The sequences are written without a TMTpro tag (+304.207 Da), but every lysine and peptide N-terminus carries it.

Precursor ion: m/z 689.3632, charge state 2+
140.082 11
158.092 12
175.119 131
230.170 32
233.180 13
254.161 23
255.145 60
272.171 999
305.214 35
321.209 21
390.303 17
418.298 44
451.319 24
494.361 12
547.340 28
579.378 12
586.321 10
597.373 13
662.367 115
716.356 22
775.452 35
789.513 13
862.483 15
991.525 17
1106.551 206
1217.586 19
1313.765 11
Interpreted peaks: y1 +R (175.12) | y2 +P (272.17) | y6 (716.36) | b1 +L (418.30) | b2 +E (547.34) | b3 +D (662.37) | b4 +I (775.45) | b5 +S (862.48) | b6 +E (991.53) | b7 +D (1106.55) | y1-NH3 (158.09) | y2-H2O (254.16) | y2-NH3 (255.15) | a1 (390.30) | whole tag (305.21)
Proposed sequence: LEDISEDPR (99%)
Formula: C52[13C]7H97N13[15N]2O22
Calculated monoisotopic mass: 1376.7108 Da
Precursor mass error: +0.7 ppm
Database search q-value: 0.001
Protein match: Sodium/glucose cotransporter 2 (Slc5a2, Q923I7)
Protein positions: 638-646
Organism: Mus musculus
Neutral mass: 1376.712 Da

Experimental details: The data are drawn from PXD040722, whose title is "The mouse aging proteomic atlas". The biological source of the sample is Mus musculus. Sample details: strain: C57BL/6J; genotype: wild type; mixed in run: ages 6, 15, 24 and 30 months. Protein cleavage by trypsin. The experiment used Orbitrap Fusion Lumos as its mass spectrometer.